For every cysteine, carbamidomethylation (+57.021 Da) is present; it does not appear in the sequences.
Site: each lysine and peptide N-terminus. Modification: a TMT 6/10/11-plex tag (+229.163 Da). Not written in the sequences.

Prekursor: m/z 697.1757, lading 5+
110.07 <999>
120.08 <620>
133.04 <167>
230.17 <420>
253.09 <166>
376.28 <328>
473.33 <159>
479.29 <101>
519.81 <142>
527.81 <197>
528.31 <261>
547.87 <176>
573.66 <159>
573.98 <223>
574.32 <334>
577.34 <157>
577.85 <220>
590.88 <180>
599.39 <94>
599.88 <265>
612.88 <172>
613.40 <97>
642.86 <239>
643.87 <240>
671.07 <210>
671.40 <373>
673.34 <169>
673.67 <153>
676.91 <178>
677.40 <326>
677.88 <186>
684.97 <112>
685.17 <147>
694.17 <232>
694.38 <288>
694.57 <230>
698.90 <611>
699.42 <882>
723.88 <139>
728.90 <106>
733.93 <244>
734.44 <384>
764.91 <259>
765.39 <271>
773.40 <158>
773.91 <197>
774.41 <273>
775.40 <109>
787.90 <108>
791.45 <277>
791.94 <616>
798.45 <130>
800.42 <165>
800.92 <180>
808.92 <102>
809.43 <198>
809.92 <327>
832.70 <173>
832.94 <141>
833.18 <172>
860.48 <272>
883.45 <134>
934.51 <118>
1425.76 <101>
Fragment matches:
- 110.07: H immonium
- 120.08: F immonium
- 230.17: cleaved tag
- 734.44: y_8++ isotope
- 376.28: y_1
- 791.45: y_9++
- 528.31: b_7++ isotope
- 733.93: y_8++
- 642.86: b_9++
- 809.43: b_12++ isotope
- 527.81: b_7++
- 800.92: b_12-NH3++ isotope
- 676.91: y_7++
- 547.87: y_5++
- 133.04: C(cam) immonium
- 800.42: b_12-NH3++
- 573.66: y_10+++
- 773.40: b_11++
- 577.34: b_8++
- 808.92: b_12++
Candidate sequences:
1) LVRP[Oxidation]EVDVMCTAFHDNEETFLKK (prob. 45%)
2) LVRPEVDVM[Oxidation]CTAFHDNEETFLKK (prob. 20%)
Localization is not certain.
Observed mass: 3480.842 Da

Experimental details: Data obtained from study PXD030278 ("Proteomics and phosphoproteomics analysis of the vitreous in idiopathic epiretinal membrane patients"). The sample comes from Homo sapiens. The study characterizes the vitreous proteome and phosphoproteome of patients with idiopathic epiretinal membrane, compared with patients with idiopathic macular hole as controls, to find fibrosis-related biomarkers and therapeutic targets. Samples were TMT-labelled and pooled, with parallel reaction monitoring used for verification. The sample: material: vitreous humor. The proteins were cleaved with trypsin. Note that the data were acquired on Orbitrap Exploris 480 with HCD fragmentation.